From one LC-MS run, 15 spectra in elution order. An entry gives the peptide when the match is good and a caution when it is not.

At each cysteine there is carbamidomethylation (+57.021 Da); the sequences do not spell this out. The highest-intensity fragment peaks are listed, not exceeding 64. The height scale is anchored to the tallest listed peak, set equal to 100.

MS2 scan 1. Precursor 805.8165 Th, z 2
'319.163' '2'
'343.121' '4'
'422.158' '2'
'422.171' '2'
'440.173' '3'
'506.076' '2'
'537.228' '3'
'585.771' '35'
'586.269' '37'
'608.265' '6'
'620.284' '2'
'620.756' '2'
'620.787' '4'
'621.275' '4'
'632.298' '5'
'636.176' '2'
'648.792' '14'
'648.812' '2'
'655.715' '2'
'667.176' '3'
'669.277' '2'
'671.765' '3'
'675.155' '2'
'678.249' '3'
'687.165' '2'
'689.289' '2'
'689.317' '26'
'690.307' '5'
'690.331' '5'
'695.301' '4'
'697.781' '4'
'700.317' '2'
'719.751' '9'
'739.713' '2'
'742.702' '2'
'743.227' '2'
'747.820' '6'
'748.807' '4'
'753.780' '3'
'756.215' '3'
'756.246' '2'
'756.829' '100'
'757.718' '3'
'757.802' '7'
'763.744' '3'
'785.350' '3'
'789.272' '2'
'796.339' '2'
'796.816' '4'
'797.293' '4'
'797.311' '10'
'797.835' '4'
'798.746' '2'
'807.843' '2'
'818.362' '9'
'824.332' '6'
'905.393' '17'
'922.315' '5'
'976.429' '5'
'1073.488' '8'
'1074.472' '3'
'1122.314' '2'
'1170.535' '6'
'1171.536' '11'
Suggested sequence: DTGS[Phospho]PPASEGPTDGSR
Posterior probability: 0.99
Calculated monoisotopic mass: 1609.6257 Da
Error: -4.5 ppm
Cleavages seen: 8 of 15
Precursor neutral mass: 1609.618 Da
Stretches of unproven order: D1-T2, G3-S4, P11-R16
Labelled peaks: 756.829 = parent-98^2 | 586.269 = y12^2 M+1 | 585.771 = y12^2 | 689.317 = y7 | 905.393 = y9 | 648.792 = y14-98^2 | 797.311 = parent-17^2 | 818.362 = y8 | 1073.488 = y11 | 824.332 = b9-98 | 608.265 = b7-98 | 1170.535 = y12 | 632.298 = y6 | 922.315 = b9 | 976.429 = y10 | 695.301 = b8-98 | 796.816 = parent-18^2 | 343.121 = b4-98 | 697.781 = y14^2 | 537.228 = b6-98 | 440.173 = b5-98 | 620.284 = y13-98^2

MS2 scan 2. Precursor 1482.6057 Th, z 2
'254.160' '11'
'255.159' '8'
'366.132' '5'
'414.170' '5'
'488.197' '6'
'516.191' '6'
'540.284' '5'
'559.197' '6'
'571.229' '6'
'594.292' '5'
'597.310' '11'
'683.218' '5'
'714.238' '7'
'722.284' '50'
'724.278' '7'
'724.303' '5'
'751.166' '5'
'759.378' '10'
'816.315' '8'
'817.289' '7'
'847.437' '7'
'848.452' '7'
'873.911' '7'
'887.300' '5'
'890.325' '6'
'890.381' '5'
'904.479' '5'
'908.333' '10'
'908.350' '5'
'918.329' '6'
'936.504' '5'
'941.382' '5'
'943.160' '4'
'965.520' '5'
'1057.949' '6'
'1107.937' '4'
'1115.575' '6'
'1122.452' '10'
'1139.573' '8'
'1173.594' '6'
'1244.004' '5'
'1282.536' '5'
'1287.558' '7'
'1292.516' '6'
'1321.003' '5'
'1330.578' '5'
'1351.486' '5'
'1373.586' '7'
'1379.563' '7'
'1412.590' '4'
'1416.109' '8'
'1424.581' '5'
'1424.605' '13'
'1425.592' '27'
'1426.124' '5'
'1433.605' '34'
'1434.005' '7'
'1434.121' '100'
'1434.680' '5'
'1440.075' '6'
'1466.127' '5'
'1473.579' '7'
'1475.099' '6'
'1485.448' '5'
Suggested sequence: RPGTQGHLGPEKEEEES[Phospho]DGEPEDSSTS
Posterior probability: 0.90
Calculated monoisotopic mass: 2963.1942 Da
Error: +0.9 ppm
Cleavages seen: 9 of 26
Precursor neutral mass: 2963.197 Da
Stretches of unproven order: R1-P2, G3-Q5, H7-L8, P10-D18, G19-E20, P21-D23, T26-S27
Labelled peaks: 722.284 = y7 | 1433.605 = parent-98^2 | 254.160 = b2 | 597.310 = b6 | 1473.579 = parent-18^2 | 1379.563 = b25^2 | 847.437 = b8 | 890.325 = y9-18 | 516.191 = internal-PEDSS | 1292.516 = b23^2 | 908.350 = y9 | 540.284 = b5 | 1330.578 = b25-98^2 | 904.479 = b9

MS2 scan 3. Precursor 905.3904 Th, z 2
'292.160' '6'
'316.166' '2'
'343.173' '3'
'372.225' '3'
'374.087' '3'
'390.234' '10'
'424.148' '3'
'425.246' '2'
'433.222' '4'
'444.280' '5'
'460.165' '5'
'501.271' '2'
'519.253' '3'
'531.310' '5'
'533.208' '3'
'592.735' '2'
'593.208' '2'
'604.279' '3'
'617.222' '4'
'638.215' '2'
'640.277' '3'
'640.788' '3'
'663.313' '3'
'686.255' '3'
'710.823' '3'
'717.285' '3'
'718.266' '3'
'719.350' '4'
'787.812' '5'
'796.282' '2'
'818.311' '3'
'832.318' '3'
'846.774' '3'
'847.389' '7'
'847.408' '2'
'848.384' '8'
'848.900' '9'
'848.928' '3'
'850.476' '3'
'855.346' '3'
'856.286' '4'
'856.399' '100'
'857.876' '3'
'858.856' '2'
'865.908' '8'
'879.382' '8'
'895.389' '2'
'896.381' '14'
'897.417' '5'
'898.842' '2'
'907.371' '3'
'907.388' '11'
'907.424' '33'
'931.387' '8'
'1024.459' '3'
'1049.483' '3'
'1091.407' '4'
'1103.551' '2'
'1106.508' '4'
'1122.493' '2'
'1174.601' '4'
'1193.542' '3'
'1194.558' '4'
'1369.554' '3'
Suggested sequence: KYS[Phospho]ASSGGLCEEATAAK
Posterior probability: 0.75
Runners-up: KYSAS[Phospho]SGGLCEEATAAK (0.20)
Precursor neutral mass: 1808.766 Da
Labelled peaks, taking the likeliest candidate: 856.399 = parent-98^2 | 896.381 = parent-18^2 | 390.234 = y4 | 931.387 = b9 | 879.382 = y8 | 292.160 = b2 | 787.812 = b15-18^2 | 1106.508 = y11 | 617.222 = b5 | 719.350 = y7 | 1091.407 = b10 | 663.313 = b7-98 | 686.255 = b6-18 | 1193.542 = y12 | 640.788 = y13^2 | 832.318 = b16^2 | 818.311 = b8 | 372.225 = y4-18 | 519.253 = b5-98 | 1049.483 = y10 | 710.823 = y15-98^2 | 1122.493 = b11-98

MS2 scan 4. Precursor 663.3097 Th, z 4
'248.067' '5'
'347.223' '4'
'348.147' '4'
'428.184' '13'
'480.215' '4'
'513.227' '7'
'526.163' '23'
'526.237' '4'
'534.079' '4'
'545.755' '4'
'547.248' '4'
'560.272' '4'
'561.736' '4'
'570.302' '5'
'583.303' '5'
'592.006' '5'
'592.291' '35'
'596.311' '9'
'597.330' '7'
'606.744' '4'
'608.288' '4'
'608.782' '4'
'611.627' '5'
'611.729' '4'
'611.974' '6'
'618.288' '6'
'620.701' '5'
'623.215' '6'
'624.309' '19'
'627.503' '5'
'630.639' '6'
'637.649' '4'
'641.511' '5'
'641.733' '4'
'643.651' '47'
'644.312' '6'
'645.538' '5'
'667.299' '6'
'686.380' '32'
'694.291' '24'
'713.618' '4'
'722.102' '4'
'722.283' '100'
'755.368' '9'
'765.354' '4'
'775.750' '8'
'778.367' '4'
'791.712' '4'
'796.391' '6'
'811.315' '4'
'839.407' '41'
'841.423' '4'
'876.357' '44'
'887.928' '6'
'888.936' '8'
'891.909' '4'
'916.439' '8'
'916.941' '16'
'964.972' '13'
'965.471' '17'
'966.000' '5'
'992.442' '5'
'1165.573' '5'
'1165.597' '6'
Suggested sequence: RS[Phospho]SDPVPGPPADTQPSASHPGGQSLK
Posterior probability: 0.45
Runners-up: RSS[Phospho]DPVPGPPADTQPSASHPGGQSLK (0.45)
Precursor neutral mass: 2649.210 Da
Labelled peaks, taking the likeliest candidate: 722.283 = b6 | 643.651 = y20^3 | 876.357 = b8 | 839.407 = y17^2 | 592.291 = y18^3 | 686.380 = y7 | 694.291 = a6 | 526.163 = b4 | 624.309 = b6-98 | 965.471 = y20^2 M+1 | 916.941 = y19^2 M+1 | 428.184 = b4-98 | 964.972 = y20^2 | 755.368 = y15^2 | 916.439 = y19^2 | 513.227 = internal-PADTQ | 623.215 = b5 | 1165.597 = y12 | 887.928 = y18^2 | 583.303 = y12^2 | 347.223 = y3 | 480.215 = internal-PSASH

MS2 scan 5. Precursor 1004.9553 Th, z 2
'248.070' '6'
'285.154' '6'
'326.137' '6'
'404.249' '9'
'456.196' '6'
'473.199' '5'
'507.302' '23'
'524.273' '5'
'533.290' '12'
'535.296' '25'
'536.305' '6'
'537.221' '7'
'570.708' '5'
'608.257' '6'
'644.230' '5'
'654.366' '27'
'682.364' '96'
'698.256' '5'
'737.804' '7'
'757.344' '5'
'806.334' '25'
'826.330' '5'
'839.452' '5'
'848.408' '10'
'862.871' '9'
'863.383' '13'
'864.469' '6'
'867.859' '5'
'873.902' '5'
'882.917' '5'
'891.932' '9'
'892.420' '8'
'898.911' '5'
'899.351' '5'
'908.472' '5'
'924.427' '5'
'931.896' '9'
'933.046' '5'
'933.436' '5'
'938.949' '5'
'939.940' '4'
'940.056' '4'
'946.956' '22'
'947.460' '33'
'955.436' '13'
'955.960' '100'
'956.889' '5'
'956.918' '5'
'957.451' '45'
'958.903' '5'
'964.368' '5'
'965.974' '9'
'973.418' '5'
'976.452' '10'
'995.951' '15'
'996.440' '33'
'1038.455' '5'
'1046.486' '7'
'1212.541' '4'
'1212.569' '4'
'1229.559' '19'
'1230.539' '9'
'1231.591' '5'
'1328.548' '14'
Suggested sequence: GNLLHFPS[Phospho]SQGEEEKEK
Posterior probability: 0.60
Runners-up: GNLLHFPSS[Phospho]QGEEEKEK (0.40)
Precursor neutral mass: 2007.896 Da
Labelled peaks, taking the likeliest candidate: 955.960 = parent-98^2 | 682.364 = b6 | 996.440 = parent-17^2 | 654.366 = a6 | 806.334 = y13^2 | 535.296 = b5 | 507.302 = a5 | 1229.559 = y11-98 | 995.951 = parent-18^2 | 533.290 = y4 | 976.452 = y8 | 404.249 = y3 | 931.896 = b16^2 | 862.871 = y14^2 | 737.804 = y12^2 | 285.154 = b3 | 757.344 = y13-98^2

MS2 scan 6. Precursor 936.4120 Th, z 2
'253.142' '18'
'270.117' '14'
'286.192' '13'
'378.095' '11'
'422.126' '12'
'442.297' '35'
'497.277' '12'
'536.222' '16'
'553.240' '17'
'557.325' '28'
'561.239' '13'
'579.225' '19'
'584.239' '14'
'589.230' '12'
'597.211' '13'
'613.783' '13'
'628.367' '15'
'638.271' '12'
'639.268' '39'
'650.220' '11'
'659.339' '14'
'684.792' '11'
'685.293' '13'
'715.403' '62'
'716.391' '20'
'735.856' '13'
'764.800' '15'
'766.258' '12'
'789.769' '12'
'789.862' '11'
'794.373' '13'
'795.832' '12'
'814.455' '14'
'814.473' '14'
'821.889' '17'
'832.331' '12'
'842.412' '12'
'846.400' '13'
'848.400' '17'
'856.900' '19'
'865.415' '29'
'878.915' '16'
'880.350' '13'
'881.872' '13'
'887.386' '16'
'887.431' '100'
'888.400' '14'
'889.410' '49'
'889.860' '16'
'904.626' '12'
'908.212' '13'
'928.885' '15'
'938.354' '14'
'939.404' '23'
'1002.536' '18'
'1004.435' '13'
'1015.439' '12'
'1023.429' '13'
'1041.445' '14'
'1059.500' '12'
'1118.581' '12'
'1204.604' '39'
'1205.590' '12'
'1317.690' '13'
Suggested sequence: TS[Phospho]NGDLSDSTVSADPVVK
Posterior probability: 0.65
Runners-up: T[Phospho]SNGDLSDSTVSADPVVK (0.25)
Precursor neutral mass: 1870.809 Da
Labelled peaks, taking the likeliest candidate: 887.431 = parent-98^2 | 715.403 = y7 | 1204.604 = y12 | 442.297 = y4 | 557.325 = y5 | 1002.536 = y10 | 628.367 = y6 | 659.339 = y13^2 | 814.473 = y8 | 1317.690 = y13 | 650.220 = b6-18

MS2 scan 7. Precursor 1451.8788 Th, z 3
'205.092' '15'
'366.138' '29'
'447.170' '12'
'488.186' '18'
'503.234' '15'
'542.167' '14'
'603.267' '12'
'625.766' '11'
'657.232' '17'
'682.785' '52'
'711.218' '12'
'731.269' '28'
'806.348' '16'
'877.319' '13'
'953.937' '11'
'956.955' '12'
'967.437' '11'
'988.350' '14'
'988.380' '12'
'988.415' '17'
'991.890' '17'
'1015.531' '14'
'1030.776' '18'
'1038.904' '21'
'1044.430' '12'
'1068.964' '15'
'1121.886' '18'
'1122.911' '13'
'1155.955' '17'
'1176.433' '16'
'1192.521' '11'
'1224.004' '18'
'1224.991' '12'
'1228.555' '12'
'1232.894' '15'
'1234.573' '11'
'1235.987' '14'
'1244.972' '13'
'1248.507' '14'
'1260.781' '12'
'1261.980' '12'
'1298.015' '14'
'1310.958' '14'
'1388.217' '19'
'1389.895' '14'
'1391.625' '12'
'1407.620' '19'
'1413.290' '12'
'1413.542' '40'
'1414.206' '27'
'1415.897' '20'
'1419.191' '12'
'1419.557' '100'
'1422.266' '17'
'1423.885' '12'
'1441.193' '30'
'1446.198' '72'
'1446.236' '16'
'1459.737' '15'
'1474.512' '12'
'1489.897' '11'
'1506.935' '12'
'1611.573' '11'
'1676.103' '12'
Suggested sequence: QVNYNDAAQEDQDNQSEYS[Phospho]VGS[Phospho]EEEDEDFDERPEGR
Posterior probability: 0.15
Runners-up: QVNYNDAAQEDQDNQS[Phospho]EYSVGS[Phospho]EEEDEDFDERPEGR (0.15); QVNYNDAAQEDQDNQSEY[Phospho]SVGS[Phospho]EEEDEDFDERPEGR (0.10); QVNYNDAAQEDQDNQS[Phospho]EYS[Phospho]VGSEEEDEDFDERPEGR (0.05)
Precursor neutral mass: 4352.615 Da
Labelled peaks, taking the likeliest candidate: 1446.198 = parent-17^3 | 682.785 = y11^2 | 503.234 = y8^2 | 1248.507 = b11 | 988.350 = y16^2 | 1310.958 = y21^2 | 1261.980 = y21-98^2

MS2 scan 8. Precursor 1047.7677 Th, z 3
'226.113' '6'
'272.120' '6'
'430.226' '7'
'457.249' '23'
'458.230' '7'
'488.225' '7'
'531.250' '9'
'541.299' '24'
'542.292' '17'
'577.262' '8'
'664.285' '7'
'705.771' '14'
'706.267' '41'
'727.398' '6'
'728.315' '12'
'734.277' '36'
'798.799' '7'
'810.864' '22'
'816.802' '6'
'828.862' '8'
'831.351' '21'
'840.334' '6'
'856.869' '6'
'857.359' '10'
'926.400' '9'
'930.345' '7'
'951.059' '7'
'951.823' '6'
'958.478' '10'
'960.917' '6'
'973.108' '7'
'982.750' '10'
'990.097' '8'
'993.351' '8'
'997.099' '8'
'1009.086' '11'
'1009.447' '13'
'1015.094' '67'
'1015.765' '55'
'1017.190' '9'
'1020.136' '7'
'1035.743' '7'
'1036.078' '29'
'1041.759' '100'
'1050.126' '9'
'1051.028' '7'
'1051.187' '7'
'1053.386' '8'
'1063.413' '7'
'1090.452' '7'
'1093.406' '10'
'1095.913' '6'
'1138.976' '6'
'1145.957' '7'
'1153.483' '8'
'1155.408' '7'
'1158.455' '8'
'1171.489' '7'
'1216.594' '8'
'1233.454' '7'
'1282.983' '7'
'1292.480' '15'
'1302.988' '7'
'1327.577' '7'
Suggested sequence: EYGNISYDLHHEDS[Phospho]EDAEETSVPEAPK
Posterior probability: 0.20
Runners-up: EYGNISYDLHHEDSEDAEET[Phospho]SVPEAPK (0.15); EYGNISY[Phospho]DLHHEDSEDAEETSVPEAPK (0.15)
Precursor neutral mass: 3140.281 Da
Labelled peaks, taking the likeliest candidate: 1041.759 = parent-18^3 | 1015.094 = parent-98^3 | 541.299 = y5 | 1292.480 = b22-17^2 | 926.400 = y17-98^2 | 577.262 = b5 | 664.285 = b6 | 727.398 = y7

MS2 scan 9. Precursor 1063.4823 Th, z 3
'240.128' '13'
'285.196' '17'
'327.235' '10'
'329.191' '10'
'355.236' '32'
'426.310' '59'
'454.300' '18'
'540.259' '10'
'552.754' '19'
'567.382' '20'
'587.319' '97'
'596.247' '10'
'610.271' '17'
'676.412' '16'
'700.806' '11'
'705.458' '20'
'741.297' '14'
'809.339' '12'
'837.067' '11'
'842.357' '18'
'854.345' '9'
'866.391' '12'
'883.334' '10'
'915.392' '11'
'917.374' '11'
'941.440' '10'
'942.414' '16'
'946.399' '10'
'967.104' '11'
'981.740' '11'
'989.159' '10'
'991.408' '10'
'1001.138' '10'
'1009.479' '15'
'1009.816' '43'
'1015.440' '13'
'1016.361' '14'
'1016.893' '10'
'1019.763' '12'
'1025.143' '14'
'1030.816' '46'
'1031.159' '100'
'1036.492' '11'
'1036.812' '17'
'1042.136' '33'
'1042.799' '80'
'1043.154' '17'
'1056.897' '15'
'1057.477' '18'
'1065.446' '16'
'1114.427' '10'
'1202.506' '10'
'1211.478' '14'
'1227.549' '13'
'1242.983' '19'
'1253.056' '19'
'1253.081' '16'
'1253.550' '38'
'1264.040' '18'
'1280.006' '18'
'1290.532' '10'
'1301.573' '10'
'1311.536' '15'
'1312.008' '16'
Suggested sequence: LGLAVIHGEAQCTELDM[Oxidation]DDGRHS[Phospho]PPM[Oxidation]VK
Posterior probability: 0.90
Calculated monoisotopic mass: 3187.4138 Da
Error: +3.5 ppm
Cleavages seen: 9 of 27
Precursor neutral mass: 3187.425 Da
Stretches of unproven order: L1-A4, G8-A10, Q11-D16, M17-D18, G20-S23, P24-K28
Labelled peaks: 1031.159 = parent-98^3 M+1 | 587.319 = y5 | 1030.816 = parent-98^3 | 1042.136 = parent-64^3 | 355.236 = b4 | 567.382 = b6 | 552.754 = y9^2 | 1242.983 = y21^2 | 454.300 = b5 | 1057.477 = parent-18^3 | 610.271 = y10^2 | 1065.446 = y18-98^2 | 1311.536 = y22^2 | 741.297 = y12^2 | 1202.506 = y10-17 | 1114.427 = y18^2 | 1301.573 = b23^2

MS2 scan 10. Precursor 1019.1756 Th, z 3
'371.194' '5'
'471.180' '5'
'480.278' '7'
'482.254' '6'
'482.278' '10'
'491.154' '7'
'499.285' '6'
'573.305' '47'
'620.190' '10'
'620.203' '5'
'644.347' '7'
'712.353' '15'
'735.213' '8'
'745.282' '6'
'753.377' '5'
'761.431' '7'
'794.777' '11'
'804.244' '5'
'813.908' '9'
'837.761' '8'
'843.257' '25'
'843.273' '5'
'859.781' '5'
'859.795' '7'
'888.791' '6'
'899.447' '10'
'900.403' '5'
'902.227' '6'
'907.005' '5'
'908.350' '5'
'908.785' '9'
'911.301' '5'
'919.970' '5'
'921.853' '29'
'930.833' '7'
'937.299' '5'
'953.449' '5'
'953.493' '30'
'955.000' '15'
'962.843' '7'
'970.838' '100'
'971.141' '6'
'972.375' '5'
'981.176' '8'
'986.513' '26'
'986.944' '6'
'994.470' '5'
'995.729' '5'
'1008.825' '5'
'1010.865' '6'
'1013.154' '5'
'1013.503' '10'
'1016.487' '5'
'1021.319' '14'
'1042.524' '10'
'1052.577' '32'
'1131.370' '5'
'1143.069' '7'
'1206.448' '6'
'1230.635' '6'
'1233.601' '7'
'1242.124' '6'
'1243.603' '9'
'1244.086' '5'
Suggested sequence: KQELANSSDATLPDRPLS[Phospho]PPLTAPPTMK
Posterior probability: 0.90
Calculated monoisotopic mass: 3054.5097 Da
Error: -1.5 ppm
Cleavages seen: 8 of 27
Precursor neutral mass: 3054.505 Da
Stretches of unproven order: K1-L4, N6-S7, S8-L12, P13-R15, P16-S18, P19-T22, P24-K28
Labelled peaks: 573.305 = y5 | 1052.577 = y10 | 953.493 = b18-98^2 | 986.513 = parent-98^3 | 1013.503 = parent-17^3 | 899.447 = y16^2 | 813.908 = b15^2 | 1243.603 = y23^2 | 1233.601 = b23-17^2 | 1143.069 = y21^2 | 644.347 = y6 | 480.278 = internal-PPLTA | 482.254 = b4-17 | 499.285 = b4 | 1242.124 = b23^2 | 753.377 = b7-18 | 371.194 = internal-QEL | 1013.154 = parent-18^3 | 907.005 = y17-98^2

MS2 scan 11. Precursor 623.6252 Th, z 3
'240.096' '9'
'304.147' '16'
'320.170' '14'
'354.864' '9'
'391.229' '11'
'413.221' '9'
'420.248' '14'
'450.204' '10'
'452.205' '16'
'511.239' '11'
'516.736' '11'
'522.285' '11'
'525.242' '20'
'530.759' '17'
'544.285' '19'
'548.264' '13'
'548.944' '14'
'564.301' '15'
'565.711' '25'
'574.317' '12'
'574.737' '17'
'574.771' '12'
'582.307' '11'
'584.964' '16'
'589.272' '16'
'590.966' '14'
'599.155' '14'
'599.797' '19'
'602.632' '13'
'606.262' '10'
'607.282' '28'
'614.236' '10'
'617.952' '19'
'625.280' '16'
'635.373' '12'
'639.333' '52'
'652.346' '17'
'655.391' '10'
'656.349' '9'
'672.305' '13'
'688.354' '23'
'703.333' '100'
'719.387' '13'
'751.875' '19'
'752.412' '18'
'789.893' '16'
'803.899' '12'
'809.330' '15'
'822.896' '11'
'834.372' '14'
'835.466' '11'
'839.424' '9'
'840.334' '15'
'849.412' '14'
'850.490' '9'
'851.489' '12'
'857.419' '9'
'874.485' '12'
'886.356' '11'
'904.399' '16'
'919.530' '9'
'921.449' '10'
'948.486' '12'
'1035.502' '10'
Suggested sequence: KS[Phospho]PTLLEVSMPHFM[Oxidation]R
Posterior probability: 0.85
Calculated monoisotopic mass: 1867.8726 Da
Error: -10.1 ppm
Cleavages seen: 6 of 14
Precursor neutral mass: 1867.854 Da
Stretches of unproven order: K1-T4, L6-E7, P11-R15
Labelled peaks: 703.333 = y5 | 639.333 = y5-64 | 607.282 = b5 | 688.354 = y11^2 | 617.952 = parent-17^3 | 304.147 = b5^2 | 452.205 = y3-17 | 589.272 = b5-18 | 834.372 = y6 | 849.412 = b7 | 590.966 = parent-98^3 | 574.771 = b10-18^2 | 948.486 = b8 | 1035.502 = b9 | 656.349 = y11-64^2 | 850.490 = b8-98

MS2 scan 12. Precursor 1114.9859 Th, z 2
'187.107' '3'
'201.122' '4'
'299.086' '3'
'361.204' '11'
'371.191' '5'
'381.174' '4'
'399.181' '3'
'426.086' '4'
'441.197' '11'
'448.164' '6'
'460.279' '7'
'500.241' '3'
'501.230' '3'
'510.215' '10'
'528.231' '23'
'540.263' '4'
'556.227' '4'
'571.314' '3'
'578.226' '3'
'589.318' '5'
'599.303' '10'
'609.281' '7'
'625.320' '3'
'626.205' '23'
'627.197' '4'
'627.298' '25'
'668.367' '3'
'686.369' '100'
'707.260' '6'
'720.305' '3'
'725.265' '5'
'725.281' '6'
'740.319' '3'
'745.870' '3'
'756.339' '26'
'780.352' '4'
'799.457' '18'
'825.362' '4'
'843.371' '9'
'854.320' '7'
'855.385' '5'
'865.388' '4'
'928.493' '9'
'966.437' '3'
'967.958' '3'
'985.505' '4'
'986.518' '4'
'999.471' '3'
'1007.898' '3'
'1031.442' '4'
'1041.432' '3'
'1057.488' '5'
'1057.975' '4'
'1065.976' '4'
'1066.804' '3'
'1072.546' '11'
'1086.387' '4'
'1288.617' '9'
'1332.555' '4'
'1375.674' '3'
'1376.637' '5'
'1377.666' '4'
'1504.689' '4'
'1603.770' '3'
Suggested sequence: SLS[Phospho]EEVESSESGELPEVDVK
Posterior probability: 0.85
Runners-up: S[Phospho]LSEEVESSESGELPEVDVK (0.15)
Calculated monoisotopic mass: 2227.9621 Da
Error: -2.2 ppm
Cleavages seen: 13 of 19
Precursor neutral mass: 2227.957 Da
Stretches of unproven order: S1-L2, S3-E5, S9-E10, D18-K20
Labelled peaks, taking the likeliest candidate: 686.369 = y6 | 756.339 = b7-98 | 627.298 = b6-98 | 528.231 = b5-98 | 626.205 = b5 | 799.457 = y7 | 361.204 = y3 | 441.197 = internal-PEVD | 1072.546 = y10 | 843.371 = b8-98 | 928.493 = y8 | 1288.617 = y12 | 854.320 = b7 | 460.279 = y4 | 725.281 = b6 | 707.260 = b6-18 | 589.318 = y5 | 540.263 = internal-PEVDV | 426.086 = internal-S[Phospho]EE | 985.505 = y9 | 1332.555 = b13-98 | 1504.689 = y14 | 201.122 = b2 | 571.314 = y5-18 | 399.181 = b4-98 | 1375.674 = y13 | 1603.770 = y15 | 668.367 = y6-18

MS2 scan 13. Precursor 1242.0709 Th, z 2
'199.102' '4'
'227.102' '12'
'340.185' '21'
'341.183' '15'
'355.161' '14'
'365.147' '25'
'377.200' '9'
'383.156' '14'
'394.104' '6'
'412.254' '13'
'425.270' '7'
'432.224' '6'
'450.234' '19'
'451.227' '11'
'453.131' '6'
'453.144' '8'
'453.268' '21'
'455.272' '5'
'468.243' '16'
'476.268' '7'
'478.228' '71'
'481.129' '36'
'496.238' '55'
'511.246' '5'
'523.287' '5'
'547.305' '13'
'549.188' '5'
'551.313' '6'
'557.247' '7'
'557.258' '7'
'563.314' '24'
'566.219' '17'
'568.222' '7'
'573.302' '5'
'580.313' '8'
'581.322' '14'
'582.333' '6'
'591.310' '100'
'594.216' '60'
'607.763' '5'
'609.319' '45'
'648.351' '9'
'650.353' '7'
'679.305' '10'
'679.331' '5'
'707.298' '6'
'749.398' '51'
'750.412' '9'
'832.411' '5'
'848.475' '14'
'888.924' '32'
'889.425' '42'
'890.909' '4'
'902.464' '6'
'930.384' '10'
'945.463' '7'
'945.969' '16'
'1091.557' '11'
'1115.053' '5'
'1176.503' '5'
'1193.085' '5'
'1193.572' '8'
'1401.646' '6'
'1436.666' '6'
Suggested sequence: S[Phospho]SPELLPSGVTDENEVTTAVTEK
Posterior probability: 0.50
Runners-up: SS[Phospho]PELLPSGVTDENEVTTAVTEK (0.45)
Precursor neutral mass: 2482.127 Da
Labelled peaks, taking the likeliest candidate: 594.216 = b5 | 496.238 = b5-98 | 749.398 = y7 | 609.319 = b6-98 | 889.425 = y17^2 M+1 | 481.129 = b4 | 888.924 = y17^2 | 340.185 = internal-PEL | 453.268 = internal-PELL | 566.219 = a5 | 945.969 = y18^2 M+1 | 341.183 = internal-PSGV | 383.156 = b4-98 | 848.475 = y8 | 547.305 = y5 | 1091.557 = y10 | 930.384 = b9-18 | 679.305 = a6 | 648.351 = y6 | 377.200 = y3 | 476.268 = y4 | 945.463 = y18^2 | 707.298 = b6 | 1436.666 = y13 | 1193.085 = parent-98^2 | 1115.053 = y21^2

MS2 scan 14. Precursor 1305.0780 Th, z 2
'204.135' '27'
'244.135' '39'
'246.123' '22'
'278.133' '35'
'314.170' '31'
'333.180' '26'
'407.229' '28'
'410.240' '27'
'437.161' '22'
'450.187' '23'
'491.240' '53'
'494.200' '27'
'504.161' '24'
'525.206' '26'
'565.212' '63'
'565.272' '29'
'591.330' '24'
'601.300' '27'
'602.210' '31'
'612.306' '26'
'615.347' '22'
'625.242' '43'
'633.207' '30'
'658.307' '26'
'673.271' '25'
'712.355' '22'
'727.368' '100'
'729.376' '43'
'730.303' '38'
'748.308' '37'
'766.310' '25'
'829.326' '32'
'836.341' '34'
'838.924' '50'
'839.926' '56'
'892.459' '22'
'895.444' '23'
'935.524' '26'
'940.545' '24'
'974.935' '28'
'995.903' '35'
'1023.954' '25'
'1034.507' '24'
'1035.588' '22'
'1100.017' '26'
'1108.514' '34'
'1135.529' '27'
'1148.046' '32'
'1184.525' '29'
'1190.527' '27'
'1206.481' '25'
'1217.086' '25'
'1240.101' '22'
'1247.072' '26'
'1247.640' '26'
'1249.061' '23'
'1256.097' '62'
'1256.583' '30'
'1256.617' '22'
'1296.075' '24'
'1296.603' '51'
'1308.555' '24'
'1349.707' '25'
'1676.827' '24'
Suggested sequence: LEASYSDS[Phospho]PPGEEDLLVHVAEGSK
Posterior probability: 0.50
Precursor neutral mass: 2608.141 Da
Labelled peaks: 727.368 = y7 | 1256.097 = parent-98^2 | 491.240 = y5 | 838.924 = y16^2 | 625.242 = internal-PPGEED | 748.308 = b7-18 | 314.170 = b3 | 766.310 = b7 | 1296.075 = parent-18^2 | 1676.827 = y16 | 1035.588 = y10-17

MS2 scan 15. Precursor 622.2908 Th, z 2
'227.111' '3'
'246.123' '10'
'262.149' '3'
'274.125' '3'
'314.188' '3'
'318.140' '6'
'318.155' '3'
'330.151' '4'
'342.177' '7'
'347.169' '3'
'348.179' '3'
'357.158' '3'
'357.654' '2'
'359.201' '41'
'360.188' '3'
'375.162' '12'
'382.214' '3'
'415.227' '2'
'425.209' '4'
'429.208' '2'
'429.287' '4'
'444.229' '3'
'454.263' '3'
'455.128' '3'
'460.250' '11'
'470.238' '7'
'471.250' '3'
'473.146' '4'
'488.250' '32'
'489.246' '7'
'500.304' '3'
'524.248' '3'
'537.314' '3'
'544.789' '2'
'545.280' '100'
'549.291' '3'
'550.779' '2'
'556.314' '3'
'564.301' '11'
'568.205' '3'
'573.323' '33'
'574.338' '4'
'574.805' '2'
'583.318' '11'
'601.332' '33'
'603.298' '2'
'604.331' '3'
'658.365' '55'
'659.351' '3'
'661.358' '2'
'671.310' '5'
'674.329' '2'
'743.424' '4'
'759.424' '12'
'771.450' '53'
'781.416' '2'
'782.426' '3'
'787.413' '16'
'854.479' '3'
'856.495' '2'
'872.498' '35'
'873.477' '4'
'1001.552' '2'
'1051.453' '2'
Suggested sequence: GS[Phospho]FTLLWPSR
Posterior probability: 0.99
Calculated monoisotopic mass: 1242.5798 Da
Error: -10.3 ppm
Cleavages seen: 6 of 9
Precursor neutral mass: 1242.567 Da
Stretches of unproven order: G1-F3, S9-R10
Labelled peaks: 545.280 = y4 | 658.365 = y5 | 771.450 = y6 | 359.201 = y3 | 872.498 = y7 | 601.332 = b6-98 | 488.250 = b5-98 | 787.413 = b7-98 | 375.162 = b4-98 | 342.177 = y3-17 | 473.146 = b4 | 262.149 = y2 | 455.128 = b4-18 | 854.479 = y7-18 | 544.789 = y9-98^2 | 1001.552 = y8-18 | 1051.453 = b9-18

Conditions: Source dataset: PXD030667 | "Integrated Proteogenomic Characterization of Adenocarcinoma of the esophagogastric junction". In terms of species, the sample is from Homo sapiens. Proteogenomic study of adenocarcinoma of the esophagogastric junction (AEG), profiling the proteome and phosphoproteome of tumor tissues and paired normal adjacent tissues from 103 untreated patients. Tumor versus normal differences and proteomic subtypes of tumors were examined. The protein sample was treated with trypsin for digestion. Source instrument: autoflex.